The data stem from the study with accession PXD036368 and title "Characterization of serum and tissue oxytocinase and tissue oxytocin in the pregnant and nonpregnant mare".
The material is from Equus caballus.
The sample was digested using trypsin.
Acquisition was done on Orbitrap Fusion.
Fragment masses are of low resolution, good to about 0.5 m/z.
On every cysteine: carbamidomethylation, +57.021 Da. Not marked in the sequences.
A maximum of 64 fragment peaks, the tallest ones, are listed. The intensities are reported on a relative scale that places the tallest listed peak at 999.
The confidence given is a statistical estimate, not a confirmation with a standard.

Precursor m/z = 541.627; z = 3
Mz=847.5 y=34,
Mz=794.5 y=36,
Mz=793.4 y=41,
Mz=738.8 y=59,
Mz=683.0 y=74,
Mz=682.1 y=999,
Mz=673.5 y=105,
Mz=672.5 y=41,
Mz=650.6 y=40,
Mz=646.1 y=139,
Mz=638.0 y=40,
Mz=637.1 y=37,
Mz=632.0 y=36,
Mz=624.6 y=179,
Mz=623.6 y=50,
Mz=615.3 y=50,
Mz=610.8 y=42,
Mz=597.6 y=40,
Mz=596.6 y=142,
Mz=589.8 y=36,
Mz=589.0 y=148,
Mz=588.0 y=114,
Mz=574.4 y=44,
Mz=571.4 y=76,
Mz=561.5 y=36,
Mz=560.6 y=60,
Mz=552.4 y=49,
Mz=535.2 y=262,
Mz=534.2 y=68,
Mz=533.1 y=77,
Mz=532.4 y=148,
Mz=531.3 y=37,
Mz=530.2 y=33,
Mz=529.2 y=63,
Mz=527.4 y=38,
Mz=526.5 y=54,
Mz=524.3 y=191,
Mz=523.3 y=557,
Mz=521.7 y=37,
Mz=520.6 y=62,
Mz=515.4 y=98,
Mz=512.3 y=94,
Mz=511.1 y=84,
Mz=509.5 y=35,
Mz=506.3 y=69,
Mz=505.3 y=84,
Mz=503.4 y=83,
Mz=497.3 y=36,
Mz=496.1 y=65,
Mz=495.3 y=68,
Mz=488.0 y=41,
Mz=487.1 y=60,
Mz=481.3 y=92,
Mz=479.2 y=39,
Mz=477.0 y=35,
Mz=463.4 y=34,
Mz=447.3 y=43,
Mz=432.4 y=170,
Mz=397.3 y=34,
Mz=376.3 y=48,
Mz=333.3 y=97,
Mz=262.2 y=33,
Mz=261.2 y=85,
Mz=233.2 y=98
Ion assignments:
333.3 → y3+
432.4 → y4+
503.4 → y5+
650.6 → y6+
589.0 → y11++
624.6 → y12++
682.1 → y13++
261.2 → b2+
376.3 → b3+
447.3 → b4+
596.6 → b11++
646.1 → b12++
233.2 → a2+
Best hit: FLDAGNKLNFAVASR
Assignment confidence: high, 99%
Monoisotopic mass: 1621.8576 Da
Explained intensity: 38%
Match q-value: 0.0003
Observed mass: 1621.859 Da
Stretches of unproven order: F1-L2, G5-N9, A13-R15